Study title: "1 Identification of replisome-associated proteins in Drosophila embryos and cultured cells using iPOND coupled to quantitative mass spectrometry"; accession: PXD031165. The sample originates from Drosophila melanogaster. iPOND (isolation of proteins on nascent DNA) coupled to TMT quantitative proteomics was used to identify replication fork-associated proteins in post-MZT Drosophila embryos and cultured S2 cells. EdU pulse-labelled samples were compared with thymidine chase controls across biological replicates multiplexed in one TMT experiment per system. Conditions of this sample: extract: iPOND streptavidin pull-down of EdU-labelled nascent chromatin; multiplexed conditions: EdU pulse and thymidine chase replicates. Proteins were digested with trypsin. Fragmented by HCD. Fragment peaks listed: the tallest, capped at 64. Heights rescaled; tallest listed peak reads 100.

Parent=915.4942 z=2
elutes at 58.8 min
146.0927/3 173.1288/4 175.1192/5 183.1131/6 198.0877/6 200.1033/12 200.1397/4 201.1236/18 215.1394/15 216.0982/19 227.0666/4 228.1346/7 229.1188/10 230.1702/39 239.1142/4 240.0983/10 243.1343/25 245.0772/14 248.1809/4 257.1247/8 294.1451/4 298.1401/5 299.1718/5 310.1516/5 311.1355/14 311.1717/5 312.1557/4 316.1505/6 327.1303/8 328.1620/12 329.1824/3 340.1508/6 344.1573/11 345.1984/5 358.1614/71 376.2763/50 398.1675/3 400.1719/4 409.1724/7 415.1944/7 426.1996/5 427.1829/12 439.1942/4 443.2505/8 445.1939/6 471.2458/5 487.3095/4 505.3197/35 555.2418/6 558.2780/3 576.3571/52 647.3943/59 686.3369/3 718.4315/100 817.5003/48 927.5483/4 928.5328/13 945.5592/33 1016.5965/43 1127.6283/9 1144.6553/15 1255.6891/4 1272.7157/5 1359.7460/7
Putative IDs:
  IEDLSQQAQVAAAEK(tmt) [very strong, 99%]
Precursor mass error: +0.3 ppm
Share of listed intensity explained: 89%
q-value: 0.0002
Neutral mass: 1828.974 Da
Stretches of unproven order: I1-E2
Assignments:
146.0927/3(none) 173.1288/4(LS-CO internal) 175.1192/5(none) 183.1131/6(LS-H2O internal) 198.0877/6(SQ-H2O internal) 200.1033/12(QA internal) 200.1397/4(QV-CO internal) 201.1236/18(LS internal) 215.1394/15(a_2) 216.0982/19(SQ internal) 227.0666/4(ED-H2O internal) 228.1346/7(QV internal) 229.1188/10(DL internal) 230.1702/39(whole tag) 239.1142/4(none) 240.0983/10(none) 243.1343/25(b_2) 245.0772/14(ED internal) 248.1809/4(none) 257.1247/8(QQ internal) 294.1451/4(none) 298.1401/5(DLS-H2O internal) 299.1718/5(AQV internal) 310.1516/5(none) 311.1355/14(none) 311.1717/5(LSQ-H2O internal) 312.1557/4(none) 316.1505/6(DLS internal) 327.1303/8(none) 328.1620/12(QQA internal) 329.1824/3(LSQ internal) 340.1508/6(b_3-H2O) 344.1573/11(SQQ internal) 345.1984/5(none) 358.1614/71(b_3) 376.2763/50(y_1) 398.1675/3(none) 400.1719/4(none) 409.1724/7(none) 415.1944/7(SQQA internal) 426.1996/5(none) 427.1829/12(none) 439.1942/4(none) 443.2505/8(a_4) 445.1939/6(EDLS internal) 471.2458/5(b_4) 487.3095/4(y_2-H2O) 505.3197/35(y_2) 555.2418/6(none) 558.2780/3(b_5) 576.3571/52(y_3) 647.3943/59(y_4) 686.3369/3(b_6) 718.4315/100(y_5) 817.5003/48(y_6) 927.5483/4(y_7-H2O) 928.5328/13(y_7-NH3) 945.5592/33(y_7) 1016.5965/43(y_8) 1127.6283/9(y_9-NH3) 1144.6553/15(y_9) 1255.6891/4(y_10-NH3) 1272.7157/5(y_10) 1359.7460/7(y_11)